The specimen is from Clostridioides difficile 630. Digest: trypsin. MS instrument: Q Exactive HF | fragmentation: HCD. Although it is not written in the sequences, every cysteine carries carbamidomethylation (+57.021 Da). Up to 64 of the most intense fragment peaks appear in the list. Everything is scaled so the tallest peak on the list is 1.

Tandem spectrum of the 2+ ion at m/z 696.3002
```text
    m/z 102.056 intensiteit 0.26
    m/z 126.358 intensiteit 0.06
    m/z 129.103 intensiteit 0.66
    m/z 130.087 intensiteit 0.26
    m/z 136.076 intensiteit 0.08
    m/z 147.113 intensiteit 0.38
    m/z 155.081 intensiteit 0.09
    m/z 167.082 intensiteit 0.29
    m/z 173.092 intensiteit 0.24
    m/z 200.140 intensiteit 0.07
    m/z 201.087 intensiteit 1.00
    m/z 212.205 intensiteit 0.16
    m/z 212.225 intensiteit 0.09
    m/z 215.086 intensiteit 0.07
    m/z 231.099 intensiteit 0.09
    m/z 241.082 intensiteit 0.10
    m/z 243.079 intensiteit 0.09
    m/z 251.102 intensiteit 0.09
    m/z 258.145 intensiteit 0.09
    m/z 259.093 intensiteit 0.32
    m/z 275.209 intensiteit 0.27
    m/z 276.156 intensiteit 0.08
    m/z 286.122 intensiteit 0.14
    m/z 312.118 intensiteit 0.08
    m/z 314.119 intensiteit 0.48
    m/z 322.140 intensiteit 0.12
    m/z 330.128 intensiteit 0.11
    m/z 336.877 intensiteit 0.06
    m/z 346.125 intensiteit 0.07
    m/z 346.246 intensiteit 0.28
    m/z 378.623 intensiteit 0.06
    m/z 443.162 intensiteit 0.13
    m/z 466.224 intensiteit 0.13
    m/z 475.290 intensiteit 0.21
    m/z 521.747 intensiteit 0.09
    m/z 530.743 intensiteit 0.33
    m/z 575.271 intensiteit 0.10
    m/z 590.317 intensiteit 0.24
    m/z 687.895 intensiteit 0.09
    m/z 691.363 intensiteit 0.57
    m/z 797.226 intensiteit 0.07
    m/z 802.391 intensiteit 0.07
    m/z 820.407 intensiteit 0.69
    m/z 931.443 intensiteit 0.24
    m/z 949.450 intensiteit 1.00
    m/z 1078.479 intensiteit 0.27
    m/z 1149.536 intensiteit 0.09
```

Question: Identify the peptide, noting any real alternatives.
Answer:
* [-17.0265]-QMAEEETDEAKK (near certain)

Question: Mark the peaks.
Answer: 102.06: imm E, 129.10: y1-H2O, 130.09: y1-NH3, 147.11: y1, 173.09: internal AE-CO, 200.14: internal AK, 201.09: internal AE, 215.09: a2, 231.10: internal ET, 241.08: internal EE-H2O, 243.08: b2, 259.09: internal EE, 275.21: y2, 286.12: a3, 312.12: internal AEE-H2O, 314.12: b3, 330.13: internal AEE, 346.13: internal ETD, 346.25: y3, 443.16: b4, 466.22: y8-H2O 2+, 475.29: y4, 530.74: y9-H2O 2+, 575.27: y10 2+, 590.32: y5, 691.36: y6, 802.39: y7-H2O, 820.41: y7, 931.44: y8-H2O, 949.45: y8, 1149.54: y10

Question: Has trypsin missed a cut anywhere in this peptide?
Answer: Yes, 1: after K11.

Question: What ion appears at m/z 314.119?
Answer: What appears at m/z 314.119 is b3, namely the first 3 residues (QMA), charge 1+.

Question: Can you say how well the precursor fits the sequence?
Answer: The calculated value is m/z 696.3034, and the resulting error is -4.6 ppm.

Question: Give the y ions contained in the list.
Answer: y1, y2, y3, y4, y5, y6, y7, y8 and y10.